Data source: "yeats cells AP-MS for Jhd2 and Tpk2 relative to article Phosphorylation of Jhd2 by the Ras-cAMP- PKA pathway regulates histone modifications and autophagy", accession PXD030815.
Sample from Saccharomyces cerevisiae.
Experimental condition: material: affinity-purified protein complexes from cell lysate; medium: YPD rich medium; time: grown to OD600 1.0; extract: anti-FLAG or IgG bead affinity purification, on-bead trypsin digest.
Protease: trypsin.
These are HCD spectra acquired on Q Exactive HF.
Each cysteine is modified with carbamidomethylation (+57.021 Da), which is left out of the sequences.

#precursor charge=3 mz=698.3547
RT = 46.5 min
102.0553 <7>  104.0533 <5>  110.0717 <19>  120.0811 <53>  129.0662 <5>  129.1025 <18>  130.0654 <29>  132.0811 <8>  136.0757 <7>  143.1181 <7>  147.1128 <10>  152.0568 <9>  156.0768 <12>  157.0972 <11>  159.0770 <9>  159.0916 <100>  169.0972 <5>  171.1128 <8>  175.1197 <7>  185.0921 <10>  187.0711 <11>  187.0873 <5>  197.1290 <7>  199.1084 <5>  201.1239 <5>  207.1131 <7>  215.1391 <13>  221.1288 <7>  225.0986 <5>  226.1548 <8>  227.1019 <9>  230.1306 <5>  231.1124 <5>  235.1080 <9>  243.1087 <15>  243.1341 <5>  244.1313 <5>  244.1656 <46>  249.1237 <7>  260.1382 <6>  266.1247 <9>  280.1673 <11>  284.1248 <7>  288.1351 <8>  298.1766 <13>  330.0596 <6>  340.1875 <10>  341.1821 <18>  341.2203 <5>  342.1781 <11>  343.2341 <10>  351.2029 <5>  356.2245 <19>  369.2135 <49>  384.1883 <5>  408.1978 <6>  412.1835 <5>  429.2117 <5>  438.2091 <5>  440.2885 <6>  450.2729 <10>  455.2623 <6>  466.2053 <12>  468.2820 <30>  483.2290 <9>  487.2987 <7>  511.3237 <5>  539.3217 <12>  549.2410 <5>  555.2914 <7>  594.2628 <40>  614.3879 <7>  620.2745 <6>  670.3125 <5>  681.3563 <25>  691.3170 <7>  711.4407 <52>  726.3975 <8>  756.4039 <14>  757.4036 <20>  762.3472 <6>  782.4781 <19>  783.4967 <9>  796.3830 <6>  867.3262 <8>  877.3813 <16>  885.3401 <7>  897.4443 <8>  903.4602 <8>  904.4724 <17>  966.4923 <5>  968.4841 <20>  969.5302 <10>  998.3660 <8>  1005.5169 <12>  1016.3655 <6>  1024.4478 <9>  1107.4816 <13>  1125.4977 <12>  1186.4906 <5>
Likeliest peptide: GEAAHQPADFTWAPSLAVPK 99%
Elemental formula: C96H141N25O28
Precursor mass error: +2.1 ppm
Bonds covered: 14 of 19
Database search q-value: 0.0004
Protein match: Acetyl-CoA acetyltransferase (ERG10, P41338)
Protein positions: 284-303
Taxon: Saccharomyces cerevisiae
Neutral mass: 2092.042 Da
What each peak is: 159.0916 is immonium W, 120.0811 is immonium F, 711.4407 is y7, 369.2135 is int APSL, 244.1656 is y2, 594.2628 is b6, 468.2820 is int PSLAV, 356.2245 is y7++, 782.4781 is y8, 110.0717 is immonium H, 129.1025 is y1-H2O, 877.3813 is b9, 1107.4816 is b11-H2O, 298.1766 is int PSL, 466.2053 is b5, 1125.4977 is b11, 187.0711 is b2, 280.1673 is int PSL-H2O, 147.1128 is y1, 343.2341 is y3, 159.0770 is a2, 1024.4478 is b10, 226.1548 is y2-H2O, 102.0553 is immonium E, 614.3879 is y6, 284.1248 is int PAD, 691.3170 is b7, 408.1978 is int AAHQ, 762.3472 is b8, 438.2091 is a5, 412.1835 is int QPAD